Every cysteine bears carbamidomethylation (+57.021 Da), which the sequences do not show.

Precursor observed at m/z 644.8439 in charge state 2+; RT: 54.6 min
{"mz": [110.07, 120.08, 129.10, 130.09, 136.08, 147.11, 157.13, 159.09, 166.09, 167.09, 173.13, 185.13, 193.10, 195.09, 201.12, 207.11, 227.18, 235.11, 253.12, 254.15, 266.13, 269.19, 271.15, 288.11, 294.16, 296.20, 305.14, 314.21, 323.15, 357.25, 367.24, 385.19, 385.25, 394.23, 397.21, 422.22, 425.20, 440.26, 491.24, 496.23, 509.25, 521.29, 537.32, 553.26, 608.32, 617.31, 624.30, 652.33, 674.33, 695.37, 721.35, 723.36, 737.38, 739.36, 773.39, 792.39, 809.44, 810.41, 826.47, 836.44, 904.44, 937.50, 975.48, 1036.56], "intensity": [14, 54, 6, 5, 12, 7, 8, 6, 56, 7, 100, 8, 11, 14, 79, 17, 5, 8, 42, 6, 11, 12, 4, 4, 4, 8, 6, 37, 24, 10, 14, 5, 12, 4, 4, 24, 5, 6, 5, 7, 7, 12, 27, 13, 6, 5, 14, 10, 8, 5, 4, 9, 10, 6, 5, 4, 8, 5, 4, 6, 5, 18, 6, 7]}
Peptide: SLLAMVGHQVSF
Confidence: very strong
PTMs: none; Chemical formula: C58H93N15O16S; Error: +6.7 ppm; Share of listed intensity explained: 69%; Source protein: Gem-associated protein 7 (GEMIN7, Q9H840); Protein positions: 69-80; Species: Homo sapiens; Measured neutral mass: 1287.673 Da; Order taken from the database: S1-L2
Ion assignments:
| m/z | ion |
|---|---|
| 173.13 | a2 |
| 201.12 | b2 |
| 166.09 | y1 |
| 120.08 | imm F |
| 253.12 | y2 |
| 314.21 | b3 |
| 323.15 | int(GHQ) |
| 422.22 | int(VGHQ) |
| 937.50 | b9 |
| 195.09 | int(GH) |
| 110.07 | imm H |
| 367.24 | b4-H2O |
| 385.25 | b4 |
| 266.13 | int(HQ) |
| 357.25 | a4 |
| 296.20 | b3-H2O |
| 235.11 | y2-H2O |
| 674.33 | y6 |
| 185.13 | int(LA) |
| 157.13 | int(LA-CO) |
| 809.44 | b8 |
| 1036.56 | b10 |
| 167.09 | int(GH-CO) |
| 975.48 | y9 |
| 773.39 | y7 |
| 227.18 | int(LL) |
| 425.20 | int(MVGH) |
| 904.44 | y8 |
| 617.31 | y5 |
| 294.16 | int(VGH) |

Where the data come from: This sample is of Homo sapiens origin. Peptides were fragmented with HCD.